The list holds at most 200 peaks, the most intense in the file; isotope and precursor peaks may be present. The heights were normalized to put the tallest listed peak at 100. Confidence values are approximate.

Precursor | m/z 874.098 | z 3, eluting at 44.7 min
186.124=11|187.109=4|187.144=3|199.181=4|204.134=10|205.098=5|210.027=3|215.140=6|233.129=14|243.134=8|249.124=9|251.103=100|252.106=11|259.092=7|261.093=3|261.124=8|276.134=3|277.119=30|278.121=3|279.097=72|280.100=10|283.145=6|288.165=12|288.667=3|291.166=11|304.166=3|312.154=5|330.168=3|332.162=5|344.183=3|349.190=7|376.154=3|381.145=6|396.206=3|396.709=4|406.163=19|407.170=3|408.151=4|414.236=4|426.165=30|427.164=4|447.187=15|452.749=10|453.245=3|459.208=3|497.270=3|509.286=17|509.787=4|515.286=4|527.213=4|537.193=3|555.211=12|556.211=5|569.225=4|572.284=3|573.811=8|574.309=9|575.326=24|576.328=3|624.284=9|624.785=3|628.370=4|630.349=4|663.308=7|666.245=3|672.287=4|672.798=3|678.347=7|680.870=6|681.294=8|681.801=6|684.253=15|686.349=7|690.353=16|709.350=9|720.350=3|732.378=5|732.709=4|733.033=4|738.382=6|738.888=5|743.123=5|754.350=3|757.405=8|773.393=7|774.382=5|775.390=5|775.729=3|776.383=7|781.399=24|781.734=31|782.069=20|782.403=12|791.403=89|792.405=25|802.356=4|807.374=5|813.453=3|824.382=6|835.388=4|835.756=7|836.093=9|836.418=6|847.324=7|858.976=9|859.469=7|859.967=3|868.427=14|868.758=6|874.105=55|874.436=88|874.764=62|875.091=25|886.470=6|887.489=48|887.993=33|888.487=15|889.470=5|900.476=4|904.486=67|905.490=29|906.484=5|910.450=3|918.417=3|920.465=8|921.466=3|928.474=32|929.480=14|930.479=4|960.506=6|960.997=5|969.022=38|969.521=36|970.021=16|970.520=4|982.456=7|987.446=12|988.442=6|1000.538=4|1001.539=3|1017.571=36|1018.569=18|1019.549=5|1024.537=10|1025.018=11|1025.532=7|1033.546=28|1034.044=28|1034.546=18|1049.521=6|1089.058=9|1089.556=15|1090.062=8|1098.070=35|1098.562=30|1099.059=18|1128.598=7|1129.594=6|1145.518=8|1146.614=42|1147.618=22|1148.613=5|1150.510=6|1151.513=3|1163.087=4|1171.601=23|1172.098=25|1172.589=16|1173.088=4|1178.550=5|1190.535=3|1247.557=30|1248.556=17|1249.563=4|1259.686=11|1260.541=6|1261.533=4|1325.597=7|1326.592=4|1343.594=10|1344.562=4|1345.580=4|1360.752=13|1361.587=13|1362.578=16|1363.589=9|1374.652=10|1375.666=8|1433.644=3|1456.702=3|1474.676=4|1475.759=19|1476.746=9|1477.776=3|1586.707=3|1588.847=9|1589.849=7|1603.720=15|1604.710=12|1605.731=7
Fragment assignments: y2 +GK (204.134) | y3 +S (291.166) | y5 +RQ (575.326) | y5^2 (288.165) | y6 +D (690.353) | y7 +T (791.403) | y7^2 (396.206) | y8 +I (904.486) | y8^2 (452.749) | y9 +I (1017.571) | y9^2 (509.286) | y10 +E (1146.614) | y10^2 (573.811) | y11 +I (1259.686) | y11^2 (630.349) | y12 +T (1360.752) | y12^2 (680.870) | y13 +D (1475.759) | y13^2 (738.382) | y14 +I (1588.847) | y15^2 +K (858.976) | y16^2 +G (887.489) | y17^2 +Y (969.022) | y18^2 +E (1033.546) | y19^2 +E (1098.070) | y19^3 (732.378) | y20^2 +F (1171.601) | y20^3 (781.399) | y21^3 +Y (835.756) | b2 +DY (279.097) | b3 +F (426.165) | b4 +E (555.211) | b5 +E (684.253) | b6 +Y (847.324) | b9 +GKI (1145.518) | b10 +D (1260.541) | b11 +T (1361.587) | b11^2 (681.294) | b12 +I (1474.676) | b13 +E (1603.720) | b13^2 (802.356) | y2-H2O (186.124) | y2-NH3 (187.109) | y7-H2O (773.393) | y7-NH3 (774.382) | y8-H2O (886.470) | y9-NH3 (1000.538) | y10-H2O (1128.598) | y17-NH3^2 (960.506) | y18-H2O^2 (1024.537) | y18-NH3^2 (1025.018) | y19-H2O^2 (1089.058) | y19-NH3^2 (1089.556) | y20-NH3^2 (1163.087) | b3-H2O (408.151) | b4-H2O (537.193) | b5-H2O (666.245) | b11-H2O (1343.594) | b11-NH3 (1344.562) | b11-H2O^2 (672.287) | b11-NH3^2 (672.798) | b13-NH3 (1586.707) | a2 (251.103) | a4 (527.213) | prec-NH3^3 (868.427) | int TI-CO (187.144) | int TI (215.140) | int IE (243.134) | int FE-CO (249.124) | int EE (259.092) | int FE (277.119) | int IDT-H2O (312.154) | int IDT (330.168) | int TIE (344.183) | int YGK (349.190) | int FEE (406.163) | int GKID (414.236) | int DTIE (459.208) | int YFEE (569.225) | a2 isotope (252.106) | int FE isotope (278.121) | b2 isotope (280.100) | y5^2 isotope (288.667) | int FEE isotope (407.170) | y9^2 isotope (509.787) | b4 isotope (556.211) | y10^2 isotope (574.309) | y5 isotope (576.328) | b11^2 isotope (681.801) | y19^3 isotope (732.709) | y13^2 isotope (738.888) | y20^3 isotope (781.734) | y20^3 2nd isotope (782.069) | y20^3 3rd isotope (782.403) | y7 isotope (792.405) | y21^3 isotope (836.093) | prec-NH3^3 isotope (868.758) | y16^2 isotope (887.993) | y16^2 2nd isotope (888.487) | y8 isotope (905.490) | y17^2 isotope (969.521) | y17^2 2nd isotope (970.021) | y17^2 3rd isotope (970.520) | y9-NH3 isotope (1001.539) | y9 isotope (1018.569) | y18^2 isotope (1034.044) | y18^2 2nd isotope (1034.546) | y19-NH3^2 isotope (1090.062) | y19^2 isotope (1098.562) | y19^2 2nd isotope (1099.059) | y10-H2O isotope (1129.594) | y10 isotope (1147.618) | y10 2nd isotope (1148.613) | y20^2 isotope (1172.098) | y20^2 2nd isotope (1172.589) | y20^2 3rd isotope (1173.088) | y14 isotope (1589.849) | b13 isotope (1604.710)
Rank 1: DYFEEYGKIDTIEIITDRQSGK
Match confidence: 99%
Cleavages seen: 19 of 21 | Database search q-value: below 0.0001

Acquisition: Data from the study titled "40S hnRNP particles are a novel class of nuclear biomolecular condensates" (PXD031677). The sample originates from Homo sapiens. Protease for the digest: trypsin.